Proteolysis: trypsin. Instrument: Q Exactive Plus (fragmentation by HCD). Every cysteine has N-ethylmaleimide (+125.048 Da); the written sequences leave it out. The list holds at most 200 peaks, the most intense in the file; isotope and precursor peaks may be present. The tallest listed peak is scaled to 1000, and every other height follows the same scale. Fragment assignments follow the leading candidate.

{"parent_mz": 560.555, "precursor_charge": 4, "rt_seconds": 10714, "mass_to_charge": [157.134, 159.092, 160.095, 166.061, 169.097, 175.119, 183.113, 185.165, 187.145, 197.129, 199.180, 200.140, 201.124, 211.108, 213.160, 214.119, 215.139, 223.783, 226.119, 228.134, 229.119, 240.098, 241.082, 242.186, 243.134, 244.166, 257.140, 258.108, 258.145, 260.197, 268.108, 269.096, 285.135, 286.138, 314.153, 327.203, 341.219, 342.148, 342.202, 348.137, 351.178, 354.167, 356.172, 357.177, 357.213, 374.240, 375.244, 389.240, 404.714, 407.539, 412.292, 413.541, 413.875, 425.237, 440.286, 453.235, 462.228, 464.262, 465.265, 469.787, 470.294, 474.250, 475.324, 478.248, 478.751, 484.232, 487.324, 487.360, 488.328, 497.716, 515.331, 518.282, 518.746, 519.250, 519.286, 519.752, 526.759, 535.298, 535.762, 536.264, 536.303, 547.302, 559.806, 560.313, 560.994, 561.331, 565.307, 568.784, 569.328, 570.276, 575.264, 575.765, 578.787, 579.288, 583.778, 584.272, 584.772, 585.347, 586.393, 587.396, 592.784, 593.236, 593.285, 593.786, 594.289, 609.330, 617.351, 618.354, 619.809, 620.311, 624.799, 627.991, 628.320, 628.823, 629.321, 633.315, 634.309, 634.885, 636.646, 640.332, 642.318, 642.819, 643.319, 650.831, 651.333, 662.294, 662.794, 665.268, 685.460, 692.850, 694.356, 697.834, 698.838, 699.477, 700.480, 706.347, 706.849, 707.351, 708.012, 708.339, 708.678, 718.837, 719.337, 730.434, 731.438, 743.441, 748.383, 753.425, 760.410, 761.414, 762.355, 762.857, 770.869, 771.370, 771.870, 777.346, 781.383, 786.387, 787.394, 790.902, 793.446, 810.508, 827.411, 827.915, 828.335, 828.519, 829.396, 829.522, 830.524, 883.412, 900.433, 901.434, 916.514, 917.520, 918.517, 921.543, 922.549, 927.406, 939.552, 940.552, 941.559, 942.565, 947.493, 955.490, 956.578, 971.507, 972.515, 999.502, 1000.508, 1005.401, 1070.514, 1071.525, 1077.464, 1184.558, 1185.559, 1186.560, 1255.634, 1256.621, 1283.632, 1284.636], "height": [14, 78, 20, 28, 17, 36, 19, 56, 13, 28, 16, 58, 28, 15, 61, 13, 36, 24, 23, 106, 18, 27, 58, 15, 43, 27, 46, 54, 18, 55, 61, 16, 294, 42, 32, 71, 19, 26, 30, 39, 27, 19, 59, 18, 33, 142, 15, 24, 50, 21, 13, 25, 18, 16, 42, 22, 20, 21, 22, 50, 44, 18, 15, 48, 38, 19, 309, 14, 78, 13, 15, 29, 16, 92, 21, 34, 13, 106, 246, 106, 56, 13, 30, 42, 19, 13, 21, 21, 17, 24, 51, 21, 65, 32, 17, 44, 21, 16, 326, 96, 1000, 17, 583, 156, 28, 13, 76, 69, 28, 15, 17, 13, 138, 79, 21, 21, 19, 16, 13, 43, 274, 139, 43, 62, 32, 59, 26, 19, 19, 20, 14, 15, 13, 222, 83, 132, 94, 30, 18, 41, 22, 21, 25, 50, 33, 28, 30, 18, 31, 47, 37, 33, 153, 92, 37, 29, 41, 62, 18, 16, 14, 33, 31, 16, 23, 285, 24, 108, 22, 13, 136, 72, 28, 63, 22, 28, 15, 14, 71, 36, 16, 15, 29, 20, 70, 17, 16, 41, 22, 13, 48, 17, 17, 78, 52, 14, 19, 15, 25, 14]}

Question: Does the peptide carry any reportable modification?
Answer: No modifications to list.

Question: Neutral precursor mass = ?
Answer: Computed: 2238.191 Da. Method: (m/z − 1.00728) × 4.

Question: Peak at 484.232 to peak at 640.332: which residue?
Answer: The gap comes to 156.100. The residue that fits is arginine (R), residue mass 156.101.

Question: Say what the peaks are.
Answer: 260.197 [y2], 374.240 [y3], 487.324 [y4], 244.166 [y4++], 586.393 [y5], 699.477 [y6], 828.519 [y7], 956.578 [y8], 585.347 [y10++], 285.135 [b2], 356.172 [b3], 484.232 [b4], 640.332 [b5], 214.119 [b5+++], 404.714 [b7++], 955.490 [b8], 478.248 [b8++], 1070.514 [b9], 535.762 [b9++], 1184.558 [b10], 592.784 [b10++], 1283.632 [b11], 642.318 [b11++], 706.347 [b12++], 770.869 [b13++], 827.411 [b14++], 242.186 [y2-H2O], 357.213 [y3-NH3], 810.508 [y7-H2O], 939.552 [y8-NH3], 469.787 [y8-H2O++], 526.759 [b9-H2O++], 583.778 [b10-H2O++], 584.272 [b10-NH3++], 633.315 [b11-H2O++], 697.834 [b12-NH3++], 762.355 [b13-NH3++], 257.140 [a2], 1255.634 [a11], 169.097 [internal PA], 185.165 [internal LV-CO], 200.140 [internal VQ-CO], 213.160 [internal LV], 215.139 [internal EL-CO], 228.134 [internal VQ], 240.098 [internal QE-H2O], 243.134 [internal EL], 258.108 [internal QE], 327.203 [internal VLN], 341.219 [internal LNL], 342.202 [internal ELV], 357.177 [internal VQE], 440.286 [internal LVLN], 258.145 [a2 13C], 286.138 [b2 13C], 375.244 [y3 13C], 478.751 [b8++ 13C], 488.328 [y4 13C], 536.264 [b9++ 13C], 584.772 [b10-NH3++ 13C], 587.396 [y5 13C], 593.285 [b10++ 13C], 593.786 [b10++ 13C2], 594.289 [b10++ 13C3], 642.819 [b11++ 13C], 643.319 [b11++ 13C2], 700.480 [y6 13C], 706.849 [b12++ 13C], 707.351 [b12++ 13C2], 762.857 [b13-NH3++ 13C], 771.370 [b13++ 13C], 771.870 [b13++ 13C2], 827.915 [b14++ 13C], 829.522 [y7 13C], 830.524 [y7 13C2], 940.552 [y8-NH3 13C], 941.559 [y8-NH3 13C2], 942.565 [y8-NH3 13C3], 1071.525 [b9 13C], 1185.559 [b10 13C], 1186.560 [b10 13C2], 1284.636 [b11 13C]

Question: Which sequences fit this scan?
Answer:
- FHAQRPAFDNVQELVLNLK	99%

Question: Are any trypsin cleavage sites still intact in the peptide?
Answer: None were missed.

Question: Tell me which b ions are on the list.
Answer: b2, b3, b4, b5, b7, b8, b9, b10, b11, b12, b13 and b14.

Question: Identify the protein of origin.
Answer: RE02581p (Nrd1, Q5U158), residues 480 to 498.

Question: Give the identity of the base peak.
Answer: Assignment for m/z 592.784: b10++, i.e. the first 10 residues (FHAQRPAFDN), charge 2+.